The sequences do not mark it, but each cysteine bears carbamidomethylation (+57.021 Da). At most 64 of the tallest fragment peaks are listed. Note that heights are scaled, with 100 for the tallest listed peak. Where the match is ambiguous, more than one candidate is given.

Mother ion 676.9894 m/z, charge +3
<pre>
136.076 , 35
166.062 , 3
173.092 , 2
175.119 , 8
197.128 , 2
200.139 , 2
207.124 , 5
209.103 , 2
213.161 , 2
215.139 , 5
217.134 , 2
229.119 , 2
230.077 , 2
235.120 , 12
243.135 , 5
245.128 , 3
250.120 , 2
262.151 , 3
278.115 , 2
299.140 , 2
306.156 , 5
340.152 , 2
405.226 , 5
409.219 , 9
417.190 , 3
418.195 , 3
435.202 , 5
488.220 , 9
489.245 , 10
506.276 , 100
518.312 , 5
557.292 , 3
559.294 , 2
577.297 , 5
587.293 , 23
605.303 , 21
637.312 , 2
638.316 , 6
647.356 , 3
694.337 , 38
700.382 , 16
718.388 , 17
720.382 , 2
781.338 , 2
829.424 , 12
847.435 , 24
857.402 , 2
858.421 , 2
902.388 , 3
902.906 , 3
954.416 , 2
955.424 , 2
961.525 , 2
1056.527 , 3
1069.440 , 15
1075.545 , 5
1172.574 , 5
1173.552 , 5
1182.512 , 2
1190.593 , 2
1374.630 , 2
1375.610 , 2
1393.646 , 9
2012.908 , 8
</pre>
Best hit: EAPHAVIELDN(-nh3)YGMPFSR (prob. 0.75)
Observed mass: 2027.946 Da
Annotated peaks:
* 175.12 = y1
* 262.15 = y2
* 409.22 = y3
* 506.28 = y4
* 637.31 = y5
* 694.34 = y6
* 857.40 = y7
* 954.42 = y8
* 1069.44 = y9
* 1182.51 = y10
* 435.20 = b4
* 605.30 = b6
* 718.39 = b7
* 847.44 = b8
* 1075.55 = b10
* 1172.57 = b11
* 245.13 = y2-NH3
* 489.25 = y4-NH3
* 417.19 = b4-H2O
* 488.22 = b5-H2O
* 587.29 = b6-H2O
* 700.38 = b7-H2O
* 829.42 = b8-H2O
* 1374.63 = b13-H2O
* 1375.61 = b13-NH3
* 173.09 = a2
* 207.12 = int(PH-CO)
* 209.10 = int(HA)
* 213.16 = int(VI)
* 215.14 = int(IE-CO)
* 229.12 = int(LD)
* 235.12 = int(PH)
* 243.14 = int(IE)
* 306.16 = int(APH)
* 405.23 = int(PHAV)
* 518.31 = int(PHAVI)
* 647.36 = int(PHAVIE)
* 136.08 = imm. Y

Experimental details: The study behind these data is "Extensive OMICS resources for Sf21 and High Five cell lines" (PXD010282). The study's record names Spodoptera frugiperda and Trichoplusia ni. Conditions of this sample: strain: High Five; material: cells; extract: tryptic peptides, high pH reversed-phase prefractionated; method: MaxQuant Andromeda peak list, HCD FTMS. The peptides come from proteins digested with trypsin. The peak lists were processed by MaxQuant, which moves fragments of known charge to their 1+ m/z.